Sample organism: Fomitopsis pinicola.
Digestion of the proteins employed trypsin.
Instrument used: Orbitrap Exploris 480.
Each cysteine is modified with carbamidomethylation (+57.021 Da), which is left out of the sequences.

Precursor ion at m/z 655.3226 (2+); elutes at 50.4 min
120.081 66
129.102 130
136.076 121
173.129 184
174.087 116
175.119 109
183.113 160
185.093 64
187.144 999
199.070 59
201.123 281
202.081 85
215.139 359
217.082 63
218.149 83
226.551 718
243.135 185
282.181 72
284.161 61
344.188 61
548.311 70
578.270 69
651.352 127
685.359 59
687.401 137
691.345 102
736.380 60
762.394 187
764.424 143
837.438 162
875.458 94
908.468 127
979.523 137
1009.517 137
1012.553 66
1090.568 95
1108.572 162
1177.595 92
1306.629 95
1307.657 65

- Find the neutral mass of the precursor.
  A neutral mass of 1308.631 Da follows from (m/z − 1.00728) × 2.

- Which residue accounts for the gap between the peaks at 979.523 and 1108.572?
  Gap of 129.049 observed, consistent with residue mass 129.043 for glutamate (E).

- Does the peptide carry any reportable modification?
  No, none.

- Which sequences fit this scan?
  {"NSESQLYEALR": "very strong"}

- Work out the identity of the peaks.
  136.076 immonium Y | 174.087 a2 | 175.119 y1 | 202.081 b2 | 651.352 y5 | 764.424 y6 | 875.458 y7-NH3 | 979.523 y8 | 1090.568 y9-H2O | 1108.572 y9 | 1177.595 y10-H2O

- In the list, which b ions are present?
  b2.

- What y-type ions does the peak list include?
  y1, y5, y6, y8 and y9.

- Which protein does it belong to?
  Transcription regulator (DAEQUDRAFT_155799, A0A165RP55, Daedalea quercina), residues 521 to 531 (not unique: other genes encoding it, 1).

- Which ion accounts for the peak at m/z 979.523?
  m/z 979.523 is assigned as y8, that is, the last 8 residues (SQLYEALR), charge 1+.